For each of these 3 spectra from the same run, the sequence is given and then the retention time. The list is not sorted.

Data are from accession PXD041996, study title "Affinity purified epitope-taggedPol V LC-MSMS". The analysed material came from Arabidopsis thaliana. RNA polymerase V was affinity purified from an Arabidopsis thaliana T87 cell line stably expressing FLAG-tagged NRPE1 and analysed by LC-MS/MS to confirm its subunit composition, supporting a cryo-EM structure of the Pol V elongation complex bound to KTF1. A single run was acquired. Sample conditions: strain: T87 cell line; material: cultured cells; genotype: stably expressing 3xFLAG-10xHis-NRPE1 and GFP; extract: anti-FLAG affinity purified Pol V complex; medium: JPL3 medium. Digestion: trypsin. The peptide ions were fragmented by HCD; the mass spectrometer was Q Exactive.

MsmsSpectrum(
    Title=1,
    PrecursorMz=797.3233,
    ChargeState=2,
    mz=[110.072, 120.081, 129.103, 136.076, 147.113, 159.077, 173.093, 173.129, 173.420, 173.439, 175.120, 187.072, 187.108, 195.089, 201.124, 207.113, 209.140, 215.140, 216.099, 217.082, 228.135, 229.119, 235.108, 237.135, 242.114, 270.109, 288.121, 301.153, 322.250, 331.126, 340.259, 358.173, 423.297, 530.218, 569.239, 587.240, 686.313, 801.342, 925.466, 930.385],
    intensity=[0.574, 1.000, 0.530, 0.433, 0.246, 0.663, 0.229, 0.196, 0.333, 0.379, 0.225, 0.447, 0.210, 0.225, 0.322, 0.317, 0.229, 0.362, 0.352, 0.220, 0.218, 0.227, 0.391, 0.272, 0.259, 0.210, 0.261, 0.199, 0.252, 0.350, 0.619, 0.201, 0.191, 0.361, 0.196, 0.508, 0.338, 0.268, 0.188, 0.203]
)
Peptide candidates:
- DATNDFEDVGHSDTA - high, 99%
Annotation:
530.22	y5
587.24	y6 +G
686.31	y7 +V
801.34	y8 +D
930.39	y9 +E
187.07	b2 +DA
288.12	b3 +T
173.09	y2-18
569.24	y6-18
270.11	b3-18
159.08	a2
331.13	internal-TND
110.07	immonium H
120.08	immonium F
RT (min): 19.4

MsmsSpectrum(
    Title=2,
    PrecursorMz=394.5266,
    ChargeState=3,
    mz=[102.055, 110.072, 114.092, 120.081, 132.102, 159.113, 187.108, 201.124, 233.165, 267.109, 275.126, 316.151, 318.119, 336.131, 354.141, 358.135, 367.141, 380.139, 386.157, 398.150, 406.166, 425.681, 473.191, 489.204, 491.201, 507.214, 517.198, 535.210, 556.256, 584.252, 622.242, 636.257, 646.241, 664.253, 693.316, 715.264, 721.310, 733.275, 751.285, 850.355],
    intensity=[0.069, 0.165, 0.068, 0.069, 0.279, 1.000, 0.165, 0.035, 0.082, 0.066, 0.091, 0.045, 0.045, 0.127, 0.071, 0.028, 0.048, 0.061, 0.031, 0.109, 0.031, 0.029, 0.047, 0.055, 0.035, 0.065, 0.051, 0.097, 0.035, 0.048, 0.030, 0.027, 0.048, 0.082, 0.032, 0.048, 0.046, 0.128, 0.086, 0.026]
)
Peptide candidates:
- SVEMHHESLL - high, 99%
Annotation:
132.10	y1 +L
187.11	b2 +SV
316.15	b3 +E
584.25	b5 +MH
721.31	b6 +H
850.36	b7 +E
425.68	b7^2
114.09	y1-18
159.11	a2
556.26	a5
693.32	a6
201.12	internal-SL
267.11	internal-HE
275.13	internal-HH
336.13	internal-HES-18
354.14	internal-HES
380.14	internal-EMH-18
398.15	internal-EMH
406.17	internal-MHH
491.20	internal-HHES
535.21	internal-EMHH
102.06	immonium E
110.07	immonium H
RT (min): 15.2

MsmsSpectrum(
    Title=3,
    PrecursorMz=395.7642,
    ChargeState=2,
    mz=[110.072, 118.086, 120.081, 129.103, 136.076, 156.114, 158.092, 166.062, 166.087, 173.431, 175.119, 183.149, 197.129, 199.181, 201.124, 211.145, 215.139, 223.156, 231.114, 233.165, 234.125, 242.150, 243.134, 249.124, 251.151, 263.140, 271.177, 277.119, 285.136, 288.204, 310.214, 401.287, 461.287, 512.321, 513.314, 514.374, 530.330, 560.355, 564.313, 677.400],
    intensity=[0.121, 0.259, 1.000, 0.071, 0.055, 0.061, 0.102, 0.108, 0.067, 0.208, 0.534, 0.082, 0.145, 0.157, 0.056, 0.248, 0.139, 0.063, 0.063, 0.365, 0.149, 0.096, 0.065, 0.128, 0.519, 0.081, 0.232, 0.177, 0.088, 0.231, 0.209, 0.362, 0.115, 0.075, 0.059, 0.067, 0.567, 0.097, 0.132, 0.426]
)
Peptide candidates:
- LHPLVIV - fairly high, 90%
Annotation:
118.09	y1 +V
251.15	b2 +LH
461.29	b4 +PL
560.36	b5 +V
223.16	a2
110.07	immonium H
RT (min): 27.6